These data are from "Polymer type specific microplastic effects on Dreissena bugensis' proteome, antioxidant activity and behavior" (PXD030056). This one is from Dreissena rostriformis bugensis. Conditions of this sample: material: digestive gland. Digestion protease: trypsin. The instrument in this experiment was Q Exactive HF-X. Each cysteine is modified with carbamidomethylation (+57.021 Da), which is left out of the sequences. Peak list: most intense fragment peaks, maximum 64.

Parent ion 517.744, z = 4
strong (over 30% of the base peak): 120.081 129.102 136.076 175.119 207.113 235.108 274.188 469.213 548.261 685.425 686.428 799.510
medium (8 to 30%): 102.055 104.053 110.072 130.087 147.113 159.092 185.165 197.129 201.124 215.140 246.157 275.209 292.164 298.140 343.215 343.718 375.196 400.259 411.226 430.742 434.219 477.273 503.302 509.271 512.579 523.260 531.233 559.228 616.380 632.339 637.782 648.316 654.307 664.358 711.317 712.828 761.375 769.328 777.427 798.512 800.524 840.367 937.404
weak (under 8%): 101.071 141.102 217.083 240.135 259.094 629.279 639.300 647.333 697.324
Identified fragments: 175.119 = y1 | 274.188 = y2 | 434.219 = y3 | 548.261 = y4 | 647.333 = y5 | 292.164 = b2 | 637.782 = b10++ | 711.317 = b11++ | 531.233 = y4-NH3 | 101.071 = immonium Q | 102.055 = immonium E | 104.053 = immonium M | 110.072 = immonium H | 120.081 = immonium F | 136.076 = immonium Y
Top candidate: YKQQNMEHTNFVNCVR
Est. probability: 90%
Modifications: only the fixed ones; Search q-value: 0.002; Protein: Actin-interacting protein 1 (DPMN_067176, A0A9D4BL51); Protein positions: 182-197; Measured neutral mass: 2066.947 Da; Order not fixed by the main ion series: Y1-K2, Q3-N10